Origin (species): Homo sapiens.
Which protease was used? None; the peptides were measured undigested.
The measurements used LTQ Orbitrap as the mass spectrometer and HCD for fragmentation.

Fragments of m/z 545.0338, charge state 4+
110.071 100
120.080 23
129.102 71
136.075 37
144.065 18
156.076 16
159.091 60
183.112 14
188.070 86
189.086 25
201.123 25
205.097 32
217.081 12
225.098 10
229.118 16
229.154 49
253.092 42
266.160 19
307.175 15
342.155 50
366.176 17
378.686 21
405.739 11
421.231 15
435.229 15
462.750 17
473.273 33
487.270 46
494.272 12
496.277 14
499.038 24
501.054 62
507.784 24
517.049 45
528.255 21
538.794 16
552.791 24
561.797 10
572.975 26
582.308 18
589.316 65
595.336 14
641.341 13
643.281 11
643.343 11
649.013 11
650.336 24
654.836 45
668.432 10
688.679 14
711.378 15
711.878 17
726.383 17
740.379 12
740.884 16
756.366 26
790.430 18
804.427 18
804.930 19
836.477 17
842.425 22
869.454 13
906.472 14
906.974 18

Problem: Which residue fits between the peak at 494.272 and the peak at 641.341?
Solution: The residue mass of phenylalanine (F) is 147.068, which matches the gap of 147.069.

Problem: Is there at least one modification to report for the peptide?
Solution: No reportable modification.

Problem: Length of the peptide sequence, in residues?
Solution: Number of residues: 17.

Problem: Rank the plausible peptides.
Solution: LDHKFDLMYAKRAFVHW
Match probability: 0.99
Alternative assignments: -

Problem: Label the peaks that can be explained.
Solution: 110.071 H immonium, 120.080 F immonium, 136.075 Y immonium, 159.091 W immonium, 201.123 a2, 205.097 y1, 225.098 int. DH-CO, 229.118 b2, 253.092 int. DH, 266.160 int. HK, 342.155 y2, 366.176 b3, 378.686 b6++, 435.229 b7++, 494.272 b4, 507.784 y8++, 528.255 int. DHKF, 589.316 y9++, 641.341 b5, 650.336 y15+++, 654.836 y10++, 688.679 y16+++, 711.378 y11++, 711.878 y11++ isotope, 756.366 b6, 842.425 y13++, 869.454 b7, 906.472 y14++, 906.974 y14++ isotope

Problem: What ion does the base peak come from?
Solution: m/z 110.071 = H immonium; the immonium ion of histidine.

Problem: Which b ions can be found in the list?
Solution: b2, b3, b4, b5, b6 and b7.

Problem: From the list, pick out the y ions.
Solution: y1, y2, y8, y9, y10, y11, y13, y14, y15 and y16.